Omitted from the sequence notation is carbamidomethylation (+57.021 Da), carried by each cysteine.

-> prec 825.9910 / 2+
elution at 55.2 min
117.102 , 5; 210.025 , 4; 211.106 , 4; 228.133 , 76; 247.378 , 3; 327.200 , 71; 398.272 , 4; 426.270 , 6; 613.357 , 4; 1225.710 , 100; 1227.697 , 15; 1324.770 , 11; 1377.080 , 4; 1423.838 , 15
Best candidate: VQVVPAELTELALLR (low)
Observed mass: 1649.967 Da
Fragment annotation:
1225.710	y11
228.133	b2
327.200	b3
1423.838	y13
1324.770	y12
426.270	b4
398.272	a4
211.106	b2-NH3
613.357	y11(2+)

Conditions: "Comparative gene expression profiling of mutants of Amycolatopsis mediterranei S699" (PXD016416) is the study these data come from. The sample analysed here came from Amycolatopsis mediterranei S699. Sample conditions: material: cells. Digestion: trypsin. MS/MS acquired on Q Exactive.